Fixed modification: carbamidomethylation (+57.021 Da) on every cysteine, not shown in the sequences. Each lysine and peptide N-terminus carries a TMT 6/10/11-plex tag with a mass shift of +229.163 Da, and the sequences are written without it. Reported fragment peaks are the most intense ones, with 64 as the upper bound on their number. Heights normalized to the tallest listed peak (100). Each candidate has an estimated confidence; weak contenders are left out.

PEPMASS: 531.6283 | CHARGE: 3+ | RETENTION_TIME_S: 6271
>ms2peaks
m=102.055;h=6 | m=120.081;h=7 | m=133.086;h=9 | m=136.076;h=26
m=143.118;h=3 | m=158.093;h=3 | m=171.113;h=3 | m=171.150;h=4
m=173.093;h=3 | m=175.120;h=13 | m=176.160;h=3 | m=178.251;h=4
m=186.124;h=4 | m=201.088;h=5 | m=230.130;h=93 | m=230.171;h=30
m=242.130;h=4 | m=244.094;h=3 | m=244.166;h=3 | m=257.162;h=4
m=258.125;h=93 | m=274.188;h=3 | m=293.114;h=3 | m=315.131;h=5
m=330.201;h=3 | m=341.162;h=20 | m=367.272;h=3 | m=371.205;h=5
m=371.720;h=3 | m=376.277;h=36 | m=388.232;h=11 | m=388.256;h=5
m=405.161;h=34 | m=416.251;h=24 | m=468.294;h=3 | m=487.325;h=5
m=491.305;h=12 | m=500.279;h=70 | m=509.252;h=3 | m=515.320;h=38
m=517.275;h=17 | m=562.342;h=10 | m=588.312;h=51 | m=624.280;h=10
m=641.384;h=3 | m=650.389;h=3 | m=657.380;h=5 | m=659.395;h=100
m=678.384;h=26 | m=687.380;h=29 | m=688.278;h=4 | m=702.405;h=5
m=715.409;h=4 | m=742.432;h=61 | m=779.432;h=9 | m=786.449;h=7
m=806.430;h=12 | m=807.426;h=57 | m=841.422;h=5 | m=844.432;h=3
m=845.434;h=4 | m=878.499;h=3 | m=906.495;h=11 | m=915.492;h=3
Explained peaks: imm. E = 102.055, imm. Y = 136.076, y1-NH3+ = 158.093, y1+ = 175.120, intact tag = 230.171, y2-NH3+ = 257.162, y2+ = 274.188, internal AEN = 315.131, y3-NH3+ = 371.205, y3+ = 388.232, a1+ = 388.256, b1+ = 416.251, a2+ = 487.325, b2+ = 515.320, y4+ = 517.275, y5+ = 588.312, a3+ = 650.389, b3+ = 678.384, y6+ = 687.380, a4+ = 779.432, y7+ = 786.449, b4+ = 807.426, a5+ = 878.499, b5+ = 906.495, y8+ = 915.492
Best candidate: WVYEVVAENVR [very strong]
Elemental formula: C71[13C]4H114N17[15N]O20; Cleavages seen: 10 of 10; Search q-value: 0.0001; Source protein: Single-stranded DNA-binding protein (Dhaf_4935, B8G0J3)

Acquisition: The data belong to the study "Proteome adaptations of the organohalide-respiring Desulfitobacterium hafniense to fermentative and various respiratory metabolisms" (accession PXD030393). Organism: Desulfitobacterium hafniense DCB-2. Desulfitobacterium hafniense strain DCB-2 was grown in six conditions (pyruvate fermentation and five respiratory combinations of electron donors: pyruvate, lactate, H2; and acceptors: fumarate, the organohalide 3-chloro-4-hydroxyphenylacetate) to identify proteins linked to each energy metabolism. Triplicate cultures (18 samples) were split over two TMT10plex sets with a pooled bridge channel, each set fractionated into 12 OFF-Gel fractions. Sample conditions: strain: DCB-2; material: cells; extract: OFF-Gel peptide fraction; fraction: 01. Digestion enzyme: trypsin. Acquisition: HCD on Orbitrap Fusion Lumos.